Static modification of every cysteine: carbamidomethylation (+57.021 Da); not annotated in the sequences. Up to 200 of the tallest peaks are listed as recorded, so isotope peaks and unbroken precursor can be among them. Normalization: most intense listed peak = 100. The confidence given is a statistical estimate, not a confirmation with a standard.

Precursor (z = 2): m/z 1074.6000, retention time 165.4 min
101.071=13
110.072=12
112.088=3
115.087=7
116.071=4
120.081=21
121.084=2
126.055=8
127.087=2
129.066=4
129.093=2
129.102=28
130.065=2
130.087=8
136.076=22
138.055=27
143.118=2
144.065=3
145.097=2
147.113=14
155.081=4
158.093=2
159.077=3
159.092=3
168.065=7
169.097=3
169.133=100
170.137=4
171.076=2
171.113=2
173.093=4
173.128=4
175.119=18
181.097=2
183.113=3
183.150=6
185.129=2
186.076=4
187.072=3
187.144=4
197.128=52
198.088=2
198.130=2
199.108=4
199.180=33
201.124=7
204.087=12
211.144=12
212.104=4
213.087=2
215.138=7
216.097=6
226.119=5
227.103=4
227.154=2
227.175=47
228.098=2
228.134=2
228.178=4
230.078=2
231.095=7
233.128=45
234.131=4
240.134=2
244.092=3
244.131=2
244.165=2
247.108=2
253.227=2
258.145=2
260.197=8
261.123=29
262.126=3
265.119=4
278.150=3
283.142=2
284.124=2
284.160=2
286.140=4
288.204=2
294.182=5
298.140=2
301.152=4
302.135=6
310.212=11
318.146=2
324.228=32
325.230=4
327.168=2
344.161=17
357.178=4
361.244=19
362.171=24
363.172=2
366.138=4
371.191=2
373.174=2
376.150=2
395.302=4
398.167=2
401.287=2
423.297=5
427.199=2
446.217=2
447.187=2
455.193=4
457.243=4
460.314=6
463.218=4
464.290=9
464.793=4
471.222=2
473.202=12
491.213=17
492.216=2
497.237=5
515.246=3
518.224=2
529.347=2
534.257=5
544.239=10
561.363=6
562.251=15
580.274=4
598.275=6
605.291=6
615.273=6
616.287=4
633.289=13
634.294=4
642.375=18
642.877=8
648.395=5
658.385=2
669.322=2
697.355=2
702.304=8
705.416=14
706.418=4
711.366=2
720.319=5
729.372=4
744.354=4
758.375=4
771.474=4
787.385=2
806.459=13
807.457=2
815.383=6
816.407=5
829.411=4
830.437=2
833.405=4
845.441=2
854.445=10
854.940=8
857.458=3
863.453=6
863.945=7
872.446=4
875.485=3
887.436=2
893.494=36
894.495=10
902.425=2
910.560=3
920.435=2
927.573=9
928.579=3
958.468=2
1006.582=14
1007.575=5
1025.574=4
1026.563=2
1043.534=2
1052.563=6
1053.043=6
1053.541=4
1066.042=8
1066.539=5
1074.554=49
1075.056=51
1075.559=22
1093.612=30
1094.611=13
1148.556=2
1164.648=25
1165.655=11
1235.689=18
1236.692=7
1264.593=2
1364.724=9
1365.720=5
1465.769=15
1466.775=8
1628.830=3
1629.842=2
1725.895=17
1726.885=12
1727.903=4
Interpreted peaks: 147.113 -> y1+ +K, 260.197 -> y2+ +I, 361.244 -> y3+ +T, 460.314 -> y4+ +V, 561.363 -> y5+ +T, 648.395 -> y6+ +S, 705.416 -> y7+ +G, 806.459 -> y8+ +T, 893.494 -> y9+ +S, 1006.582 -> y10+ +L, 1093.612 -> y11+ +S, 1164.648 -> y12+ +A, 1235.689 -> y13+ +A, 1364.724 -> y14+ +E, 1465.769 -> y15+ +T, 1628.830 -> y16+ +Y, 1725.895 -> y17+ +P, 863.453 -> y17++, 227.175 -> b2+ +LL, 324.228 -> b3+ +P, 423.297 -> b4+ +V, 129.102 -> y1-H2O+, 130.087 -> y1-NH3+, 875.485 -> y9-H2O+, 854.445 -> y17-H2O++, 199.180 -> a2+, 395.302 -> a4+, 284.124 -> internal TEA-H2O, 294.182 -> internal PVP, 302.135 -> internal TEA, 310.212 -> internal LPV, 344.161 -> internal PYT-H2O, 362.171 -> internal PYT, 373.174 -> internal TEAA, 457.243 -> internal PVPY, 491.213 -> internal PYTE, 562.251 -> internal PYTEA, 633.289 -> internal PYTEAA, 136.076 -> imm Y, 228.178 -> b2+ M+1, 325.230 -> b3+ M+1, 363.172 -> internal PYT M+1, 492.216 -> internal PYTE M+1, 634.294 -> internal PYTEAA M+1, 706.418 -> y7+ M+1, 807.457 -> y8+ M+1, 854.940 -> y17-H2O++ M+1, 894.495 -> y9+ M+1, 1094.611 -> y11+ M+1, 1165.655 -> y12+ M+1, 1236.692 -> y13+ M+1, 1365.720 -> y14+ M+1, 1466.775 -> y15+ M+1, 1629.842 -> y16+ M+1, 1726.885 -> y17+ M+1
Possible peptides:
1. LLPVPYTEAASLSTGSTVTIK - 90%
Mods: none
Formula: C97H162N22O32
Bonds covered: 19 of 20
Taxon: Homo sapiens
Precursor neutral mass: 2147.185 Da

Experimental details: The sample derives from Homo sapiens. Experimental condition: material: peripheral blood mononuclear cells; treatment: inflammatory stimulation plus dexamethasone; extract: cytoplasmic proteins. Fragmentation | HCD.